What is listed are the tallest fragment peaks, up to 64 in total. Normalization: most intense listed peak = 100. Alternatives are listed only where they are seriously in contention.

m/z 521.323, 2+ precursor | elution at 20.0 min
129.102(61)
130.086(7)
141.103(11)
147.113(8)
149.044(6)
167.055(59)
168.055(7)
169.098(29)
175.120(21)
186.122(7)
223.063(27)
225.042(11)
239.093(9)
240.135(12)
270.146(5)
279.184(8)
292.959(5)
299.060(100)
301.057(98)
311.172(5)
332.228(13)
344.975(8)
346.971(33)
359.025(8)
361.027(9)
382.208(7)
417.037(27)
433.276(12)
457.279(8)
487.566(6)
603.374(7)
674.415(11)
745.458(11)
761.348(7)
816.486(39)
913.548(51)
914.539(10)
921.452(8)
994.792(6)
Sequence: KPAAAAVTK(+57.02)K, 90%
Molecular formula: C46H84N14O13 | Calculated monoisotopic mass: 1040.6342 Da | Bond coverage: 8 of 9 | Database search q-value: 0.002 | Taxon: Rattus norvegicus | Precursor neutral mass: 1040.631 Da | Residues whose order the peaks leave open: A6-V7
Peak assignments:
m/z 147.113: y1
m/z 332.228: y2
m/z 433.276: y3
m/z 603.374: y5
m/z 674.415: y6
m/z 745.458: y7
m/z 816.486: y8
m/z 913.548: y9
m/z 457.279: y9^2+
m/z 129.102: y1-18
m/z 130.086: y1-17
m/z 279.184: b3-18
m/z 240.135: PAA internal
m/z 311.172: PAAA internal
m/z 382.208: PAAAA internal

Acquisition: Sample source (organism): Rattus norvegicus. Proteolysis: trypsin. Recorded on Q Exactive.